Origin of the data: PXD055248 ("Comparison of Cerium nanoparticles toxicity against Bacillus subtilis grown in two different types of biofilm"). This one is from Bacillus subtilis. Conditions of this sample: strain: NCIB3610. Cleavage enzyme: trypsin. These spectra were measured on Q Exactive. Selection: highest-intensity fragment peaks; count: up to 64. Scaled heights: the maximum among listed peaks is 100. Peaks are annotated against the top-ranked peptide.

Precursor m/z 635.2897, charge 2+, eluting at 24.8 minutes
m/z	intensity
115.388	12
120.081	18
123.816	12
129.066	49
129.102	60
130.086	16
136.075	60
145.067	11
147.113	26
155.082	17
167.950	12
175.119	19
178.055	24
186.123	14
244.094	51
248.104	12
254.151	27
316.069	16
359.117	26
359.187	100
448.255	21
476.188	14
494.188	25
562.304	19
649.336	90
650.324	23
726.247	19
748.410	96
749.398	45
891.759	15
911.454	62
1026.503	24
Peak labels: 147.113 (y1 +K) | 448.255 (y4 +GPF) | 562.304 (y5 +N) | 649.336 (y6 +S) | 748.410 (y7 +V) | 911.454 (y8 +Y) | 1026.503 (y9 +D) | 129.066 (b2 +AG) | 244.094 (b3 +D) | 359.117 (b4 +D) | 129.102 (y1-H2O) | 130.086 (y1-NH3) | 155.082 (internal-GP) | 120.081 (imm. F) | 136.075 (imm. Y)
Best match: AGDDYVSNGPFK, 99%
PTMs: none | Formula: C56H80N14O20 | Mass error: -2.0 ppm | Taxon: Bacillus subtilis | Specificity: one end was not made by the enzyme | Residues the ladder does not order: A1-G2, G9-F11